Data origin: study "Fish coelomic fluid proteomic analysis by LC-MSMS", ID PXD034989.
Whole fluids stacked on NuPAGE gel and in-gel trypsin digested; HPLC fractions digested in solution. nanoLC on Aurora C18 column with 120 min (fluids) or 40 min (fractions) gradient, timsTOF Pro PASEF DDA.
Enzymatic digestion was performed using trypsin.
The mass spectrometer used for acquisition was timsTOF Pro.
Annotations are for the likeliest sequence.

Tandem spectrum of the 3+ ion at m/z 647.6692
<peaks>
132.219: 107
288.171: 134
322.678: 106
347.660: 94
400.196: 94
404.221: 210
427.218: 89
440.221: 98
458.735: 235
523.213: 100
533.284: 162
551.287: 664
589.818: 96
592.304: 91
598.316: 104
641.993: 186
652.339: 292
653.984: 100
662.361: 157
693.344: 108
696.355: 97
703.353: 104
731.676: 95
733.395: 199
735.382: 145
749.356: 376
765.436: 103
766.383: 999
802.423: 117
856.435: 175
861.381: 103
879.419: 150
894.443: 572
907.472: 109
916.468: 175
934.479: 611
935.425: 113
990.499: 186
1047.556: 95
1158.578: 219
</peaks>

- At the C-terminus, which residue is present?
  R (arginine).

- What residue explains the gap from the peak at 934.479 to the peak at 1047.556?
  Peak-to-peak difference 113.077; matches leucine or isoleucine (L/I), residue mass 113.084.

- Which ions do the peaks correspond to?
  y3 = 404.22 | y4 = 551.29 | y5 = 652.34 | y6 = 766.38 | y7 = 894.44 | b5 = 533.28 | b7 = 733.40 | b9 = 934.48 | b10 = 1047.56 | y6-17 = 749.36 | y8-17 = 990.50 | y12-17^2+ = 696.36 | b8-18 = 802.42 | b9-18 = 916.47 | b9-18^2+ = 458.74 | b11-17 = 1158.58 | precursor-17^3+ = 641.99 | int(PVHQLS) = 662.36

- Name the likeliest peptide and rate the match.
  APVHQLSSNLQNTFTQR, probability 0.99

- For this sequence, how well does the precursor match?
  Expected m/z 647.6694; deviation -0.3 ppm.

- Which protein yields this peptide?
  Glypican 4 (LOC109102136, A0A8C1JZZ2, Cyprinus carpio), residues 83 to 99; number of other genes with the same peptide: 6.

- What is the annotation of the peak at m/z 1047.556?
  The annotation at m/z 1047.556 is b10, which stands for the first 10 residues (APVHQLSSNL), charge 1+.